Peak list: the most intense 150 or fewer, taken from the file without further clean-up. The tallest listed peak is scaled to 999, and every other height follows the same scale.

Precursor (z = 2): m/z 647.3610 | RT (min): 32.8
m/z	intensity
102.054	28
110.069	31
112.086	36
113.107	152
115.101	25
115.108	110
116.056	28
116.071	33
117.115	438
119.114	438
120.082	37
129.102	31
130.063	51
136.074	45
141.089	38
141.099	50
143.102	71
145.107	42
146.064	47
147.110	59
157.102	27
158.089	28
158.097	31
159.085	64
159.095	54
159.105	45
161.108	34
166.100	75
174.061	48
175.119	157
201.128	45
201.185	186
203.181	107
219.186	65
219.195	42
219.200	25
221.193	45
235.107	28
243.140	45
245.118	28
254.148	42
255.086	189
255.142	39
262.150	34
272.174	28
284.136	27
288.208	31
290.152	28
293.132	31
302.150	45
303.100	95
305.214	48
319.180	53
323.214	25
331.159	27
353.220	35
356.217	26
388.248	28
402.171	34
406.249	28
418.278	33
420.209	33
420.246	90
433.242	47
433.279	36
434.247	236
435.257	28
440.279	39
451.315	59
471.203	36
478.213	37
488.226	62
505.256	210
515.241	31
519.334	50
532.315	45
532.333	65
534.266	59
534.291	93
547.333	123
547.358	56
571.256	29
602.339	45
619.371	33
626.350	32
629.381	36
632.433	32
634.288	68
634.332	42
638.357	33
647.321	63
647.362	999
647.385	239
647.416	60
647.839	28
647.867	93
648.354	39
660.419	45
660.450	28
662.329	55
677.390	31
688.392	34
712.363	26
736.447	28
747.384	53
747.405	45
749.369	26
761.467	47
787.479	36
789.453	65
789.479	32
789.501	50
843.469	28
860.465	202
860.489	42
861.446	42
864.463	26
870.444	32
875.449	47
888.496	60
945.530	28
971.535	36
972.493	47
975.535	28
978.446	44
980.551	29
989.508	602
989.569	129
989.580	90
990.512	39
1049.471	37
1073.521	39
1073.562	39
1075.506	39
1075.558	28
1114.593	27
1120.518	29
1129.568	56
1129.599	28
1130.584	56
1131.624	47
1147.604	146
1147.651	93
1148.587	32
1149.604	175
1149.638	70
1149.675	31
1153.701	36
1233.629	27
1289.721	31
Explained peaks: y1 +R (175.119) | y2 +I (288.208) | y4 +GC(cam) (505.256) | y5 +E (634.288) | y6 +I (747.384) | y7 +I (860.465) | b1 +(itraq8)-E (434.247) | b2 +I (547.333) | b3 +I (660.419) | b4 +E (789.479) | y4-NH3 (488.226) | a2 (519.334) | a3 (632.433) | a4 (761.467) | precursor-H2O 2+ (638.357) | precursor 2+ (647.362) | internal IIE (356.217) | immonium E (102.054) | immonium R-NH3 (112.086) | cleaved tag (305.214) | reporter ion (113.107) | reporter ion (115.108) | reporter ion (117.115) | reporter ion (119.114)
Match: (itraq8)-EIIEGC(cam)IR (prob. 99%)
Modifications: an iTRAQ 8-plex tag on the N-terminus and carbamidomethylation on C6
Elemental formula: C48[13C]7H96N15[15N]O17S
Intensity explained: 35%
Bond coverage: 6 of 7
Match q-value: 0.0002
Observed mass: 1292.707 Da

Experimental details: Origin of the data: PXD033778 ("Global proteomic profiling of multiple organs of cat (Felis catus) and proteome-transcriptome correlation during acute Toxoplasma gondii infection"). This one is from Felis catus. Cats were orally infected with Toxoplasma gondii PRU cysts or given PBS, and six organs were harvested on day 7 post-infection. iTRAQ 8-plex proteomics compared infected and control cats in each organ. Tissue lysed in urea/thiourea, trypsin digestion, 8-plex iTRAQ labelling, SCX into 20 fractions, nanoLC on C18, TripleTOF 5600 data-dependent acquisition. Peptides were produced with trypsin as the protease. The data come from TripleTOF 5600.